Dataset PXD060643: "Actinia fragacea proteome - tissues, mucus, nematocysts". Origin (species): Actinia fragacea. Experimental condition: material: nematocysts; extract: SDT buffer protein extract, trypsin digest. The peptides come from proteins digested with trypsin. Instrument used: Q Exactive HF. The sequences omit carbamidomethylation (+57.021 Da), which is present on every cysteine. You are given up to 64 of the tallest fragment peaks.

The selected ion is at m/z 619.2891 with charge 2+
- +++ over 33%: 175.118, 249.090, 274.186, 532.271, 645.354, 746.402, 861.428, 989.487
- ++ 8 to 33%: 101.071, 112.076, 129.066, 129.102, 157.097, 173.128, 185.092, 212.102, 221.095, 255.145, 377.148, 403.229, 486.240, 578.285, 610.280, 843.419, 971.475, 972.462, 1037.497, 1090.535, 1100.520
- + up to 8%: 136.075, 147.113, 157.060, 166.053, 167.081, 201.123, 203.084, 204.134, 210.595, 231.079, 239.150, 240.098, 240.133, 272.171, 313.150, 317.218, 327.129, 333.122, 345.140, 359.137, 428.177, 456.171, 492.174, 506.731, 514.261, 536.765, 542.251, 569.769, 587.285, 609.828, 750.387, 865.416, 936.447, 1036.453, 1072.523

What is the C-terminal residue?
Arginine (R)

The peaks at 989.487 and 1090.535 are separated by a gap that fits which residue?
Spacing 101.048 -> threonine (T), residue mass 101.048.

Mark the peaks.
y(1) +R 175.118
y(2) +V 274.186
y(3) +E 403.229
y(4) +E 532.271
y(5) +L 645.354
y(6) +T 746.402
y(7) +D 861.428
y(8) +Q 989.487
y(9) +T 1090.535
b(2) +M[+15.9949]T 249.090
b(3) +Q 377.148
b(4) +D 492.174
y(4)-H2O 514.261
y(7)-H2O 843.419
y(8)-H2O 971.475
y(8)-NH3 972.462
y(8)-H2O++ 486.240
y(9)-H2O 1072.523
y(9)-H2O++ 536.765
b(2)-CH4SO 185.092
b(2)-H2O 231.079
b(3)-CH4SO 313.150
b(3)-H2O 359.137
b(4)-CH4SO 428.177
a(2) 221.095
prec-CH4SO++ 587.285
prec-H2O++ 610.280
internal TQD-H2O 327.129
internal TQD 345.140
imm(Q) 101.071

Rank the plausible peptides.
M[+15.9949]TQDTLEEVR, high